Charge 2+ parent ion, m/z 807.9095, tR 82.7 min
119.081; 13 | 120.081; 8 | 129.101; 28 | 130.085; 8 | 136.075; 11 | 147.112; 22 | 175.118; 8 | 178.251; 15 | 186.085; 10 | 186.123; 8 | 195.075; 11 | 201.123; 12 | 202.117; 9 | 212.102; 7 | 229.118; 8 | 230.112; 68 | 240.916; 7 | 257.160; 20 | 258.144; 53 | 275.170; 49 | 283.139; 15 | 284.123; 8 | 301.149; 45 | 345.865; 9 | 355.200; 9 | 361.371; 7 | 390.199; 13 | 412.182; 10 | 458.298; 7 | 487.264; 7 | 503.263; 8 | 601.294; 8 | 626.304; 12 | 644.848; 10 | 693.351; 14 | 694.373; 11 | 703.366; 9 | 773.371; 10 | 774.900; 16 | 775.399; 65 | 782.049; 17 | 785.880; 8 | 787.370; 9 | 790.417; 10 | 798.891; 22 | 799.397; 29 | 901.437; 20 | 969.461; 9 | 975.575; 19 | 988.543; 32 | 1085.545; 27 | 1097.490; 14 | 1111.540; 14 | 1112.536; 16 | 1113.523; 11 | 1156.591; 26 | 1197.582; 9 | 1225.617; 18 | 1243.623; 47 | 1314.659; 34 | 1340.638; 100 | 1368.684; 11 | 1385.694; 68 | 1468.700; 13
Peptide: TQAASAAIQFTIDQK with a sodium ion in place of a proton (+21.982 Da) (unlocalised) (prob. 90%)
Observed mass: 1613.804 Da
Labelled peaks: 147.112 y1 | 275.170 y2 | 412.182 y3 | 626.304 y5 | 773.371 y6 | 901.437 y7 | 1085.545 y9 | 1156.591 y10 | 1243.623 y11 | 1314.659 y12 | 1385.694 y13 | 693.351 y13^2 | 230.112 b2 | 301.149 b3 | 601.294 b7 | 1340.638 b13 | 1468.700 b14 | 129.101 y1-H2O | 130.085 y1-NH3 | 257.160 y2-H2O | 258.144 y2-NH3 | 1225.617 y11-H2O | 212.102 b2-H2O | 283.139 b3-H2O | 284.123 b3-NH3 | 202.117 a2 | 799.397 p-NH3^2 | 120.081 immonium F

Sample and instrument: Sample conditions: organism: Saccharomyces cerevisiae. Peptides were generated by digestion with trypsin. Frag. method: HCD.